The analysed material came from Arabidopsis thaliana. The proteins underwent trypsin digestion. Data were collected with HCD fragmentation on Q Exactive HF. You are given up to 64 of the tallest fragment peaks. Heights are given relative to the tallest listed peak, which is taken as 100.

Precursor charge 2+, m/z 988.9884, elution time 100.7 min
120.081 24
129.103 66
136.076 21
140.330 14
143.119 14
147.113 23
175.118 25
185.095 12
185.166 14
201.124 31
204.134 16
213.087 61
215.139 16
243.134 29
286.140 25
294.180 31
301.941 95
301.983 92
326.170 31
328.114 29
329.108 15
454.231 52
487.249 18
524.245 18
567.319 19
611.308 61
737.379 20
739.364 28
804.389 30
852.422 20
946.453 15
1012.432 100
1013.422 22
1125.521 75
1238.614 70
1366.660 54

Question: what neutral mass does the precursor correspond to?
Evaluating 2 × (m/z − 1.00728) gives 1975.962 Da.

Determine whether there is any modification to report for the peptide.
Yes, the following: carbamidomethylation on C10.

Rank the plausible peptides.
VADPDIQLIC[Carbamidomethyl]DDTNIFK (0.99)

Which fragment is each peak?
120.081 -> Imm-F, 129.103 -> y_1-H2O, 143.119 -> a_2, 147.113 -> y_1, 213.087 -> int. DP, 286.140 -> b_3, 294.180 -> y_2, 326.170 -> int. PDI, 328.114 -> int. DPD, 454.231 -> int. PDIQ, 567.319 -> int. PDIQL, 611.308 -> b_6, 737.379 -> y_6, 739.364 -> b_7, 852.422 -> y_7, 1012.432 -> y_8, 1125.521 -> y_9, 1238.614 -> y_10, 1366.660 -> y_11